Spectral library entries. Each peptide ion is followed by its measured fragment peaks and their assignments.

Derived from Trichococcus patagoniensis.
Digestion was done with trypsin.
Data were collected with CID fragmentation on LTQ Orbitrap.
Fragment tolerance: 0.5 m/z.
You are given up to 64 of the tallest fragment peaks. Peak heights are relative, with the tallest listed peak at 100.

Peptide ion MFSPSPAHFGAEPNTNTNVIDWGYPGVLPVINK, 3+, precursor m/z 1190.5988
570.20: 14 (y5)
683.24: 7 (y6)
894.12: 6
936.42: 100 (y9)
937.58: 16 (y9 isotope)
950.85: 5 (b18 2+)
974.90: 7
983.00: 5
983.68: 5
992.00: 11
1000.26: 25 (b19 2+ or y18 2+)
1001.17: 7
1002.47: 7 (b9)
1039.48: 4
1048.50: 5
1056.95: 28 (b20 2+)
1062.84: 4
1069.02: 21 (y30 3+)
1097.11: 7
1098.08: 8 (y31 3+)
1099.43: 16 (y10)
1114.62: 39 (b21 2+)
1130.57: 6
1146.48: 7
1155.87: 11 (y21 2+)
1156.58: 39 (y11)
1169.23: 8
1172.36: 5
1198.71: 7
1207.71: 16 (b22 2+)
1226.75: 9
1227.41: 6
1235.85: 23 (b23 2+)
1258.76: 8
1259.47: 22 (b12)
1299.25: 5
1300.33: 4
1303.67: 6
1308.67: 38 (b24-H2O 2+)
1309.41: 32
1317.33: 48
1317.94: 86 (b24 2+)
1319.45: 6
1342.49: 14 (y12)
1395.21: 7
1430.23: 8
1435.02: 4 (b27-H2O 2+)
1435.76: 6
1443.87: 19
1444.64: 23 (b27 2+)
1457.47: 19 (y13)
1458.60: 10 (y13 isotope)
1491.77: 13 (b28-H2O 2+)
1492.84: 6
1500.30: 33
1500.91: 79 (b28 2+)
1570.06: 11
1570.80: 13 (y14)
1571.69: 7
1598.69: 17 (b30 2+)
1602.90: 5 (y30 2+)
1646.50: 14 (y31 2+ or b31-H2O 2+)
1654.92: 18 (b31 2+)
1655.74: 15
Match probability: 99%

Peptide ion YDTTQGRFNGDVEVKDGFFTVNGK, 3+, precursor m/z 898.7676
318.22: 11 (y3)
556.70: 11 (y10 2+)
557.37: 8
606.45: 24 (y11 2+)
607.12: 8
664.75: 7
665.50: 7
670.75: 7 (y12 2+)
711.83: 14
720.22: 42 (y13 2+)
720.85: 21
721.54: 11
733.82: 13
742.14: 13 (b13 2+)
742.78: 7
794.49: 11
795.41: 8
800.55: 18
806.43: 100 (y15 2+)
822.25: 7 (b7)
866.87: 9
869.29: 33 (y8)
870.37: 17 (y8 isotope)
886.62: 8
887.26: 17
913.52: 26 (b16 2+)
914.49: 9
966.39: 8 (y9-H2O)
977.49: 9
984.23: 72 (y9)
985.51: 30
1095.12: 9
1099.12: 9
1107.22: 8
1107.89: 12 (y20 2+)
1112.46: 27 (y10)
1113.43: 15 (y10 isotope)
1140.33: 13 (b10)
1158.34: 10 (y21 2+)
1189.08: 11 (b21 2+)
1199.91: 13
1208.88: 10 (y22 2+)
1211.31: 14 (y11)
1212.32: 9 (y11 isotope)
1237.27: 7
1238.10: 9
1246.17: 13 (b22 2+)
1255.52: 60 (b11)
1256.58: 34 (b11 isotope)
1257.56: 8
1274.87: 11 (b23 2+)
1283.86: 8
1304.34: 7
1340.47: 15 (y12)
1341.47: 10 (y12 isotope)
1354.11: 13
1354.91: 13
1355.64: 12
1483.48: 30 (b13)
1484.43: 22 (b13 isotope)
1485.59: 7
1582.59: 51 (b14)
1583.71: 23 (b14 isotope)
1584.62: 7
Match probability: 99%

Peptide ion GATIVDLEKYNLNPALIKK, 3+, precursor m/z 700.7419
230.00: 1
297.04: 3
324.68: 3
342.88: 3 (b4)
423.91: 3
441.87: 3
529.19: 4 (a6)
539.07: 2
586.77: 4
593.59: 2
615.54: 2
624.51: 3
636.32: 2
640.79: 1
650.13: 3
651.13: 5
651.99: 22
658.19: 14 (y17 3+)
659.14: 6
665.11: 2
669.29: 18 (y6)
670.18: 5
674.57: 2
682.61: 3
683.49: 2
688.96: 10
689.58: 4
691.63: 5
707.27: 3
716.05: 8 (y12 2+ or b13 2+)
758.72: 2
759.82: 2
762.84: 2
764.15: 2
765.79: 1
772.52: 8 (y13 2+)
781.19: 3 (b8-H2O)
783.34: 11 (y7)
784.40: 2 (y7 isotope)
818.40: 2
821.51: 6
829.89: 55 (y14 2+)
831.43: 2
837.23: 5
848.48: 3
857.43: 3
870.98: 21 (y15-NH3 2+ or y15-H2O 2+)
879.58: 100 (y15 2+)
896.36: 4 (y8)
904.44: 3 (b17-H2O 2+)
913.26: 3
926.78: 2
927.54: 6
936.08: 24 (y16 2+)
942.58: 2
951.87: 2
978.14: 4
986.70: 13 (y17 2+)
1089.67: 2
1090.63: 2 (b10)
1095.55: 3
1156.59: 1
1204.26: 3
1317.34: 2
Match probability: 99%

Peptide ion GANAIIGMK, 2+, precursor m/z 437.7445
176.48: 11
185.27: 9
194.88: 10
200.87: 10
210.99: 11
213.00: 15
227.24: 10
235.19: 10
269.01: 10
278.33: 9
286.34: 13
289.12: 21
292.93: 10
303.87: 10
307.28: 20
322.20: 25
324.12: 11
330.02: 11
335.06: 26 (y3)
337.38: 13
338.31: 15
343.62: 9
358.08: 20
364.10: 12
367.39: 14
373.55: 57 (y7 2+)
375.72: 22
377.15: 11
382.88: 12
391.41: 37
392.32: 12
393.18: 20
394.26: 12
401.43: 30
402.18: 12
404.31: 14
406.03: 10
409.08: 23 (b5-H2O or y8 2+)
416.80: 12
417.40: 10
419.03: 100
419.98: 69
421.33: 20
423.18: 13
428.13: 77
428.96: 86 (precursor-H2O 2+)
448.10: 24 (y4)
456.65: 13
474.93: 13
482.63: 13
493.27: 9
534.47: 16
542.35: 16
557.18: 9
561.17: 58 (y5)
570.92: 9
596.73: 12
632.20: 36 (y6)
661.10: 10
672.56: 14
682.26: 10
710.93: 16
728.22: 35 (b8)
746.32: 26 (y7)
Match probability: 99%

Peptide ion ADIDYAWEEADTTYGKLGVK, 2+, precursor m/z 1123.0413
420.94: 9
535.99: 9
550.26: 5 (a5)
601.14: 4 (y6)
603.99: 5
649.11: 8 (b6)
676.30: 7
704.06: 7
719.37: 5
764.43: 9 (y7)
781.42: 5
798.88: 5 (y14 2+)
816.83: 6
834.70: 20 (y15 2+)
836.55: 5
865.31: 10 (y8)
907.02: 12
915.82: 60 (y16 2+)
916.48: 7
927.41: 4
960.18: 4
964.27: 21 (b8)
966.42: 45 (y9)
973.26: 12 (y17 2+)
973.88: 4
1020.84: 14 (y18-H2O 2+)
1029.83: 49 (y18 2+)
1030.49: 6
1044.90: 4
1048.56: 4
1049.68: 12 (b19 2+)
1057.27: 6
1072.33: 5
1075.59: 4
1081.52: 62 (y10)
1092.74: 13
1093.53: 9
1100.83: 8
1103.71: 4
1104.81: 11
1105.71: 17
1106.59: 5
1146.30: 4 (b10-H2O)
1152.29: 47 (y11)
1164.16: 13 (b10)
1246.64: 5
1260.70: 4
1261.37: 5 (b11-H2O)
1263.52: 15 (y12-H2O)
1279.06: 18 (b11)
1281.53: 72 (y12)
1380.03: 6
1392.38: 19 (y13-H2O)
1410.48: 69 (y13)
1578.48: 4 (y14-H2O)
1596.61: 100 (y14)
1626.23: 6
1649.74: 7 (y15-H2O)
1667.53: 29 (y15)
1829.06: 13
1924.46: 4
1942.25: 4
1942.91: 8 (b17)
1945.87: 5 (y17)
Match probability: 99%